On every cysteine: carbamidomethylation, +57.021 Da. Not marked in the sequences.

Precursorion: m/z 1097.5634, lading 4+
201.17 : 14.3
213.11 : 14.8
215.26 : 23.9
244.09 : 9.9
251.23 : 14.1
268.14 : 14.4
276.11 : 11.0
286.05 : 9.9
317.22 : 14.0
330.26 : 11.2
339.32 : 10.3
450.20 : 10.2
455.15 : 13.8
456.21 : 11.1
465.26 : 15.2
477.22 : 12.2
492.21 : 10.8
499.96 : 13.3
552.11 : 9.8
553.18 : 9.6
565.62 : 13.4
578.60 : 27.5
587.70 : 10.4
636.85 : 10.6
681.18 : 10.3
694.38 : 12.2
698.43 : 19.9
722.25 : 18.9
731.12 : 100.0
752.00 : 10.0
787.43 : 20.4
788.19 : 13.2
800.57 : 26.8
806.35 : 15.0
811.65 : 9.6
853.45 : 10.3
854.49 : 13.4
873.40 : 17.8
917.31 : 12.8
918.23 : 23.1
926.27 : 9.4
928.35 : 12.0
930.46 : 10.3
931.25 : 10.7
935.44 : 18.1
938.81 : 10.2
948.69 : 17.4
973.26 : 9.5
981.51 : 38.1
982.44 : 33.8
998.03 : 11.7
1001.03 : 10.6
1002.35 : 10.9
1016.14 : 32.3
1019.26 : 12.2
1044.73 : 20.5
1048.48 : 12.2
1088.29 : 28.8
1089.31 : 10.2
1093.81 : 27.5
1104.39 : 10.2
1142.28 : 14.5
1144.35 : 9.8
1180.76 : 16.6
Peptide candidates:
1. TIIHLDEIIADIDHAYQPDLELIGDIPSTINHIEHDAVK | 0.90
Calculated mass: 4386.2383 Da; Bonds covered: 11 of 38; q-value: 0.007; Protein's organism: Bacillus subtilis; Measured neutral mass: 4386.224 Da
Fragment assignments:
215.26  b2
317.22  y3
465.26  b4
578.60  b5
698.43  y6
731.12  y13 2+
811.65  y7
935.44  b8
948.69  y8
981.51  b17 2+
1144.35  b20 2+

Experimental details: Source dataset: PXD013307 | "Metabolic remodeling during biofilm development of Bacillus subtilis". Material from Bacillus subtilis subsp. subtilis NCIB 3610 = ATCC 6051 = DSM 10 was analysed. The sample: strain: NCIB 3610; material: pellicle biofilm cells; time: 32 h. The proteins were cleaved with trypsin. Method used for fragmentation: HCD. MS2 resolution: low (0.5 m/z tolerance).